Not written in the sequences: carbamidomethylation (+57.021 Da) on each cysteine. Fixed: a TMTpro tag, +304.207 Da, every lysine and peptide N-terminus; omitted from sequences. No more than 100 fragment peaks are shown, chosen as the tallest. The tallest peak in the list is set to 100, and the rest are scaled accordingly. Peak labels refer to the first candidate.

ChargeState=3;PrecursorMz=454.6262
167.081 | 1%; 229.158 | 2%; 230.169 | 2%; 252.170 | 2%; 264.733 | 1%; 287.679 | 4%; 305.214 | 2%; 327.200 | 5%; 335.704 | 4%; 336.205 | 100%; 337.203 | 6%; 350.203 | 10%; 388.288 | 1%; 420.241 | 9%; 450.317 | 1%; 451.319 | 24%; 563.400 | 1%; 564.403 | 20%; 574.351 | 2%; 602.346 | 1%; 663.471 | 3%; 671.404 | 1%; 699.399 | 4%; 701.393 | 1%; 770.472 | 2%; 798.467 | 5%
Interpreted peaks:
| m/z | ion |
|---|---|
| 305.214 | intact tag |
| 420.241 | b1 |
| 451.319 | y1 |
| 564.403 | y2 |
| 574.351 | a3 |
| 602.346 | b3 |
| 663.471 | y3 |
| 671.404 | a4 |
| 699.399 | b4 |
| 770.472 | a5 |
| 798.467 | b5 |
Suggested sequence: DIS(-18.01)PVLK
How sure: 0.45
Also possible: DLS(-18.01)PVLK - 0.45
These differ only by I and L, which have the same mass.
Neutral mass: 1360.857 Da

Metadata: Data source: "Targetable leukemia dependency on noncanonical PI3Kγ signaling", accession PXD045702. Source organism: Homo sapiens. Experimental condition: extract: phosphopeptide enrichment (Fe-NTA). The digesting enzyme was trypsin. Fragmentation: HCD; instrument: Orbitrap Fusion Lumos.